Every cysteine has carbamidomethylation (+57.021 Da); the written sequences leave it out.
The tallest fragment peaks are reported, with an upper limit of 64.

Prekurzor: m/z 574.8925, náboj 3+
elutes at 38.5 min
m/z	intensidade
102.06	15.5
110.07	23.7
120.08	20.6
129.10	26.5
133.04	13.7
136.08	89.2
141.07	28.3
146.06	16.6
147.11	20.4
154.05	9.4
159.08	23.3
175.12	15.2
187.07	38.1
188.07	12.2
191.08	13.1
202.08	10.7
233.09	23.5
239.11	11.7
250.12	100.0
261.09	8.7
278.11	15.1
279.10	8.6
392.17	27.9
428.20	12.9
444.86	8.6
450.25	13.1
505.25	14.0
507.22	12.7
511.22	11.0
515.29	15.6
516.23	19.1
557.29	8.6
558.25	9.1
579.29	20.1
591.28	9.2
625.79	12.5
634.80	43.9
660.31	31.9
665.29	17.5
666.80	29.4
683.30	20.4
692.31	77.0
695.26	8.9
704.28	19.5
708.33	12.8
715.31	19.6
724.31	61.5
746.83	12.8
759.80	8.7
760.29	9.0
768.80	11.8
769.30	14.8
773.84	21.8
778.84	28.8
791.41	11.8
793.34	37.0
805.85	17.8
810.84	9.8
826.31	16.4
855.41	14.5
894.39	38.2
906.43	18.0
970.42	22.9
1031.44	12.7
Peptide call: ADECDTHTGACLGCR (confidence 99%)
Elemental formula: C64H103N23O27S3; Monoisotopic mass: 1721.6556 Da; Share of listed intensity explained: 29%; Protein's organism: Mus musculus; Neutral mass: 1721.656 Da
Identified fragments: 175.12 -> y1+, 392.17 -> y3+, 505.25 -> y4+, 665.29 -> y5+, 793.34 -> y7+, 894.39 -> y8+, 1031.44 -> y9+, 516.23 -> y9++, 704.28 -> y12++, 768.80 -> y13++, 826.31 -> y14++, 187.07 -> b2+, 507.22 -> y9-H2O++, 558.25 -> y10-NH3++, 695.26 -> y12-H2O++, 759.80 -> y13-H2O++, 760.29 -> y13-NH3++, 159.08 -> a2+, 102.06 -> imm(E), 110.07 -> imm(H), 133.04 -> imm(C(cam)), 769.30 -> y13++ isotope

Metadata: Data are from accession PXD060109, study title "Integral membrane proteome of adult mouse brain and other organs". The sample derives from Mus musculus. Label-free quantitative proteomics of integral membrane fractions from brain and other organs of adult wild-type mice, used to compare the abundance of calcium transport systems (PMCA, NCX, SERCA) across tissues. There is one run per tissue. Sample details: genotype: wild type; material: skeletal muscle; extract: integral membrane fraction (carbonate-extracted); time: adult. The proteins were cleaved with trypsin.